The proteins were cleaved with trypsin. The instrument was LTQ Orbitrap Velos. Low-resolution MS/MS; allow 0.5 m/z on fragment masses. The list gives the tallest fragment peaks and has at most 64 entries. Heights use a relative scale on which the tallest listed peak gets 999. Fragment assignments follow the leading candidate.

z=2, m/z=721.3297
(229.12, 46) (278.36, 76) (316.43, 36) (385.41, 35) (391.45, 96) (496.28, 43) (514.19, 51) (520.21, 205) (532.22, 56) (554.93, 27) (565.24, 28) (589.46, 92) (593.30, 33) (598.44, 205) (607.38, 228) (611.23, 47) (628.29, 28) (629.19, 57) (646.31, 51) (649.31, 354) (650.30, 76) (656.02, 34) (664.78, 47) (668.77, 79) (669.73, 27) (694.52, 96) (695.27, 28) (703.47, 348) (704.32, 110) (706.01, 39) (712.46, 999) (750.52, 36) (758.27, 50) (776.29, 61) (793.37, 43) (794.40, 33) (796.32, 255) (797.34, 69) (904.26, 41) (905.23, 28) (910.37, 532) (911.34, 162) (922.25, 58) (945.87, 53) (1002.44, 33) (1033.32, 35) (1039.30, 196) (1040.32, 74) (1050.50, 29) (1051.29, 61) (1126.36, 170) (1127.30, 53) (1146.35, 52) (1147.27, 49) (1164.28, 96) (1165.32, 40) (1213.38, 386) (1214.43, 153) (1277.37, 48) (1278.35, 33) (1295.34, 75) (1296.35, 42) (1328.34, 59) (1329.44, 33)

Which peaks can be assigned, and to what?
520.21 (y4) | 649.31 (y5) | 796.32 (y6) | 910.37 (y7) | 1039.30 (y8) | 1126.36 (y9) | 1213.38 (y10) | 607.38 (y10^2+) | 1328.34 (y11) | 664.78 (y11^2+) | 229.12 (b2) | 532.22 (b5) | 646.31 (b6) | 793.37 (b7) | 922.25 (b8) | 1051.29 (b9) | 1164.28 (b10) | 1295.34 (b11) | 598.44 (y10-18^2+) | 514.19 (b5-18) | 628.29 (b6-18) | 629.19 (b6-17) | 776.29 (b7-17) | 904.26 (b8-18) | 1033.32 (b9-18) | 1146.35 (b10-18) | 1277.37 (b11-18) | 712.46 (prec-18^2+) | 650.30 (y5 13C) | 797.34 (y6 13C) | 911.34 (y7 13C) | 1040.32 (y8 13C) | 1127.30 (y9 13C) | 1165.32 (b10 13C) | 1214.43 (y10 13C) | 1296.35 (b11 13C) | 1329.44 (y11 13C)

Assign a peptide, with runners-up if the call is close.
{"LDSSENFEEIMK": "99%"}

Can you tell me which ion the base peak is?
Assignment for m/z 712.46: prec-18^2+, i.e. the whole peptide after loss of water.

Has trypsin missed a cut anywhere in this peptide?
It has none.

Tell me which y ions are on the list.
y4, y5, y6, y7, y8, y9, y10 and y11.